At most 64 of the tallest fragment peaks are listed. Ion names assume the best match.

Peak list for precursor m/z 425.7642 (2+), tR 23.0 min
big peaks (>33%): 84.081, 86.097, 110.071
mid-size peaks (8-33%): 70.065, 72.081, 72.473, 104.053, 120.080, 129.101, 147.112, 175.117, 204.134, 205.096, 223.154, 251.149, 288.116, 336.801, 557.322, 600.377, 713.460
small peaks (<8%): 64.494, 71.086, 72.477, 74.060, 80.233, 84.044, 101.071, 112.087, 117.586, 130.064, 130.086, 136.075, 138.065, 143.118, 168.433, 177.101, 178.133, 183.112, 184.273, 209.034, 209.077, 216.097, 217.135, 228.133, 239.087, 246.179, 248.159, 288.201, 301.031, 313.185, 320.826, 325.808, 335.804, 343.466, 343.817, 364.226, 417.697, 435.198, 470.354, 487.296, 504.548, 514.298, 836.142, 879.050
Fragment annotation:
175.117  y1+
288.201  y2+
487.296  y4+
600.377  y5+
713.460  y6+
251.149  b2+
364.226  b3+
223.154  a2+
313.185  int. IAQ
84.044  Imm-Q-NH3
86.097  Imm-L/I
101.071  Imm-Q
110.071  Imm-H
112.087  Imm-R-NH3
Proposed sequence: HLIAQLR
Estimated confidence: 98%
Modifications: none | Calculated mass: 849.5185 Da | Mass error: -5.4 ppm | Backbone bonds with an ion: 5 of 6 | Source protein: HTH cro/C1-type domain-containing protein (NITMOv2_1394, A0A0K2GA19) | Position in protein: 132-138 | Neutral mass: 849.514 Da | Stretches of unproven order: A4-Q5

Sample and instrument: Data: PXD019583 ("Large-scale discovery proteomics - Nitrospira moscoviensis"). Species of origin: Nitrospira moscoviensis. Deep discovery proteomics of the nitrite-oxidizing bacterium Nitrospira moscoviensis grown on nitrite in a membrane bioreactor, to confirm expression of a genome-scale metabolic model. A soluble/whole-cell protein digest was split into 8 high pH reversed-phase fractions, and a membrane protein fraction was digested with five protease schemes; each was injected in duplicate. Recorded for this sample: run type: fraction series; strain: M-1; genome: NZ_CP011801.1; material: cells; medium: NOB mineral salts medium with nitrite; setting: membrane bioreactor, steady state; extract: soluble protein fraction, high pH reversed-phase fractionated; fraction: high pH fraction 4. Proteins were subjected to digestion with trypsin. The measurements were made on Q Exactive.